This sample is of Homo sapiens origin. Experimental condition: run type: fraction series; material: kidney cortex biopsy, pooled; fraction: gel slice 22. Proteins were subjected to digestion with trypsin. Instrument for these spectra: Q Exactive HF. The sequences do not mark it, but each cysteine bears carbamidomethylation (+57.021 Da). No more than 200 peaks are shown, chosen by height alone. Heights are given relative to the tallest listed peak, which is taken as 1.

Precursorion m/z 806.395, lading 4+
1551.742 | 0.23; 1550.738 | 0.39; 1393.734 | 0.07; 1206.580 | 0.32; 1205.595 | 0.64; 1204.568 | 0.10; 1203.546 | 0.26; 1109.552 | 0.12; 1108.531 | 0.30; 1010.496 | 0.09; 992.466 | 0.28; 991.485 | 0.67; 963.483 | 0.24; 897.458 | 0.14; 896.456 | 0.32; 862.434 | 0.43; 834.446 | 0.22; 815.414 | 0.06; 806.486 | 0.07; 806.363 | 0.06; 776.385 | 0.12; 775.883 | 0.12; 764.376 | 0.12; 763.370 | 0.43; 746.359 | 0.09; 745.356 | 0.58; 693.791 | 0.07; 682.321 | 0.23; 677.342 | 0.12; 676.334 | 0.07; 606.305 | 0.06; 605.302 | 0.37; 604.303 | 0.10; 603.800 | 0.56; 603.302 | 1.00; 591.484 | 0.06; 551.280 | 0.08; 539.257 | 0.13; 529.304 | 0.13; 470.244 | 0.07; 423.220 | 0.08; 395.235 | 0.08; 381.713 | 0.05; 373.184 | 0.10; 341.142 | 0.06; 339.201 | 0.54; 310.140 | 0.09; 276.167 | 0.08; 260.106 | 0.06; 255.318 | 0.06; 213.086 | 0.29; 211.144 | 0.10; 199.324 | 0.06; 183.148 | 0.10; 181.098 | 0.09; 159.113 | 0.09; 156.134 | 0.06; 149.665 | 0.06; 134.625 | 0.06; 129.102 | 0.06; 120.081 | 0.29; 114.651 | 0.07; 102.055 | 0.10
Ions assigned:
603.302: y10++
991.485: b9
1205.595: y10
745.356: b7-H2O
603.800: y10++ isotope
339.201: int. PLQ
862.434: b8
763.370: b7
1550.738: y13
605.302: b5
896.456: y7
1108.531: y9
213.086: int. PD
120.081: imm(F)
1203.546: b11
963.483: a9
1551.742: y13 isotope
682.321: int. PDPLQM
834.446: a8
897.458: y7 isotope
529.304: y4
775.883: y13++
776.385: y13++ isotope
764.376: b7 isotope
183.148: int. PL-CO
102.055: imm(E)
373.184: b7-H2O++
604.303: y10++ 2nd isotope
211.144: int. PL
746.359: b7-H2O isotope
1010.496: y17++
310.140: int. PDP
551.280: int. PDPLQ
423.220: int. PDPL
676.334: b6
606.305: b5 isotope
129.102: y1-H2O
260.106: int. QM
Peptide matches:
#1 RYLGDASVEPDPLQMPTFPPDYGFPERK (0.90)
Formula: C147H216N36O44S | Calculated monoisotopic mass: 3221.5492 Da | Matched intensity: 81% | Backbone bonds with an ion: 11 of 27 | Source protein: NADH dehydrogenase [ubiquinone] 1 beta subcomplex subunit 7 (NDUFB7, P17568) | Protein positions: 8-35 | Protein's organism: Homo sapiens | Residues the ladder does not order: R1-D5, P10-D11, P12-M15, P16-F18, P20-D21, Y22-F24, P25-K28